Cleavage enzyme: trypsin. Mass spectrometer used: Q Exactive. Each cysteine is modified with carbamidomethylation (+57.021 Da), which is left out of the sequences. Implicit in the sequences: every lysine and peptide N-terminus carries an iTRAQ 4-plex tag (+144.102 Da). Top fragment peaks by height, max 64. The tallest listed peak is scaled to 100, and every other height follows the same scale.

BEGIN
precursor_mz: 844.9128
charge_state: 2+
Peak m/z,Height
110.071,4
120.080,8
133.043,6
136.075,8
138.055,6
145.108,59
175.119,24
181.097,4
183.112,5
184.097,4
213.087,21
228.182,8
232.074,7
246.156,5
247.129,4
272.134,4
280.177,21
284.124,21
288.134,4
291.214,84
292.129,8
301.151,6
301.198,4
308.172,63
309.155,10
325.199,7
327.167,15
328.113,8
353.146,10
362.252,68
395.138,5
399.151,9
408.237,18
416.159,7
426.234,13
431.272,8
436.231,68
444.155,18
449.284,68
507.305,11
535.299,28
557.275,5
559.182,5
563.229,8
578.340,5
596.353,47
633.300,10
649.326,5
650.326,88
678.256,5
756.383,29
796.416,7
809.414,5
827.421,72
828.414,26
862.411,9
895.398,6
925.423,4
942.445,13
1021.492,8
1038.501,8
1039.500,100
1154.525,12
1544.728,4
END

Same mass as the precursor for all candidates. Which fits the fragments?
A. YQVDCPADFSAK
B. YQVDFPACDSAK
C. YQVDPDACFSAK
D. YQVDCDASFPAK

Option C: YQVDPDACFSAK. Ion types: b and y; matched: 10 for A, 9 for B, 14 for C and 8 for D.

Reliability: 99%
Peak assignments: 1039.500 y8, 650.326 b4, 291.214 y1, 827.421 y6, 449.284 y3, 362.252 y2, 436.231 b2, 308.172 b1, 145.108 intact tag, 596.353 y4, 756.383 y5, 535.299 b3, 280.177 a1, 213.087 int. DP, 284.124 int. PDA, 408.237 a2, 444.155 int. PDAC, 942.445 y7, 1154.525 y9, 507.305 a3, 633.300 b4-NH3, 862.411 b6, 399.151 int. DPDA, 120.080 F immonium, 431.272 y3-H2O, 1021.492 y8-H2O, 136.075 Y immonium, 328.113 int. DPD, 232.074 int. AC, 133.043 C(cam) immonium, 395.138 int. CFS, 809.414 y6-H2O, 578.340 y4-H2O, 678.256 int. PDACFS, 925.423 y7-NH3